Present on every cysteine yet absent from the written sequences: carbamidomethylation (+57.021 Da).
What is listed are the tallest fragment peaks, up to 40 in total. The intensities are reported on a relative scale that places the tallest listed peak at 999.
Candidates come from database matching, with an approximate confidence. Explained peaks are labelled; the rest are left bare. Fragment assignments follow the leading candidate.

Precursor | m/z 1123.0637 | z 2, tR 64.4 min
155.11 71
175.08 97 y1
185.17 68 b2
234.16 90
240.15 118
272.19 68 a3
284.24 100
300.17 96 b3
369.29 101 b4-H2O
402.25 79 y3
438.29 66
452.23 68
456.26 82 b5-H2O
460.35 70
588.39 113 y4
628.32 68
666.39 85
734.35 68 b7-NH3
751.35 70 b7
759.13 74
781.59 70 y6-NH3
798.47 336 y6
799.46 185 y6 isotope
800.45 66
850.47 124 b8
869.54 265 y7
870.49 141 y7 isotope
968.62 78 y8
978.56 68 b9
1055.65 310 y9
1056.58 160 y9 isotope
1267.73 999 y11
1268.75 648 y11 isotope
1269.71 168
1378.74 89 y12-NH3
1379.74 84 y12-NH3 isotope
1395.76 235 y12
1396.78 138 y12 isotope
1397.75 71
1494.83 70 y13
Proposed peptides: {"AIDSSYNVQPDSVAPIWNLR": "confident"}
Molecular formula: C100H153N27O32
Mass error: -2.1 ppm
Bond coverage: 12 of 19

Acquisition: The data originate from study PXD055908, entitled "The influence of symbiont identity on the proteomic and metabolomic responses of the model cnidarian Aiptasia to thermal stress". The sample derives from Exaiptasia diaphana. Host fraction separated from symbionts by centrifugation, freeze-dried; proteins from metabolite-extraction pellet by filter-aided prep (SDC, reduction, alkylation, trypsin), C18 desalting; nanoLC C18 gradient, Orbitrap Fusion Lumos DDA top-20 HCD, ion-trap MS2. The peptides come from proteins digested with trypsin. How were the spectra acquired? On Orbitrap Fusion Lumos, using HCD. Fragments were measured at unit resolution, so match them within 0.5 m/z.